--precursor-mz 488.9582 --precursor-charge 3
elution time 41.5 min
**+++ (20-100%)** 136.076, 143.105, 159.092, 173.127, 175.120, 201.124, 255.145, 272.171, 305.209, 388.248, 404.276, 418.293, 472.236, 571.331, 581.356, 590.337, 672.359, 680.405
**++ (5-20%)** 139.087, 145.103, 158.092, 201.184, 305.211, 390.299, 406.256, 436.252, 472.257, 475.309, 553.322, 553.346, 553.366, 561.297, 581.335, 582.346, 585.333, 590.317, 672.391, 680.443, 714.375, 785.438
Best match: [iTRAQ8plex]-IYVISLAEPR (almost certain)
Formula: C61[13C]7H113N16[15N]O18 | Theoretical neutral mass: 1463.8655 Da | Precursor error: -8.7 ppm | Backbone bonds with an ion: 8 of 9 | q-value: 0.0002 | Stretches of unproven order: A7-E8
Identified fragments:
136.076 imm(Y)
158.092 y1-NH3
173.127 int IS-CO
175.120 y1
201.124 int IS
255.145 y2-NH3
272.171 y2
305.211 intact tag
390.299 a1
418.293 b1
472.257 y4
553.366 a2
581.356 b2
585.333 y5
672.359 y6
785.438 y7

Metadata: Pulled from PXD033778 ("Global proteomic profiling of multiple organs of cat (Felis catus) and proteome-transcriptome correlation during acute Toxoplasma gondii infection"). The material is from Felis catus. The sample: time: 7 days post-infection. Proteins were subjected to digestion with trypsin. Instrument = TripleTOF 5600.